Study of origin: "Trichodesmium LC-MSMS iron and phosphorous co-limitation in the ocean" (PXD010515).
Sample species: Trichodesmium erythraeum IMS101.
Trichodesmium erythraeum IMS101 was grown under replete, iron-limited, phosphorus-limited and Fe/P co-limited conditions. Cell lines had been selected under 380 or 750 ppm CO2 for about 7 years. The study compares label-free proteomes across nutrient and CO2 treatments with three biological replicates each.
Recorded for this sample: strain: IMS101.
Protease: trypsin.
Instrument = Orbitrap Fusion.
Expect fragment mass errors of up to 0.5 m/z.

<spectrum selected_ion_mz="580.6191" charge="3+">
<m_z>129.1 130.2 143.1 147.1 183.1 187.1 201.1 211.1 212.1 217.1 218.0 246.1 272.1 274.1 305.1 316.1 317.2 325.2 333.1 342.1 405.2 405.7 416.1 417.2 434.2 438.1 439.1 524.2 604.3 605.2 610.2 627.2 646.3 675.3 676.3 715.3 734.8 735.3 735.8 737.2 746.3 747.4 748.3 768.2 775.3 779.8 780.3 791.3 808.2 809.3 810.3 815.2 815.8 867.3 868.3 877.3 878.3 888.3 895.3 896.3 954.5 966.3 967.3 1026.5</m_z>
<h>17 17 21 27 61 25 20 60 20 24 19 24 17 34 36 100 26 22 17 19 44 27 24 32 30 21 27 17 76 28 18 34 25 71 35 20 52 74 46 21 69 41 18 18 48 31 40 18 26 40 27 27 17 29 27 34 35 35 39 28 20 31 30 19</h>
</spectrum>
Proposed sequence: GDVSEVQASVAAGIESAK and a sodium ion in place of a proton (+21.982 Da), position not fixed by the fragments - 0.90
Protein match: Carboxysome shell protein CcmK (ccmK, Q10XY0)
Protein positions: 48-65
Organism: Trichodesmium erythraeum
Matched peaks: {"y_1+": 147.1, "y_3+": 305.1, "y_4+": 434.2, "y_5++": 274.1, "y_6+": 604.3, "y_7+": 675.3, "y_8+": 746.3, "y_15++": 735.3, "b_3+": 272.1, "b_7+": 737.2, "b_8+": 808.2, "b_9+": 895.3, "y_1-H2O+": 129.1, "y_2-NH3+": 201.1, "y_4-H2O+": 416.1, "b_8-NH3+": 791.3, "b_9-H2O++": 439.1, "b_11-H2O++": 524.2, "y_6+ M+1": 605.2, "y_7+ M+1": 676.3, "y_8+ M+1": 747.4, "b_9+ M+1": 896.3}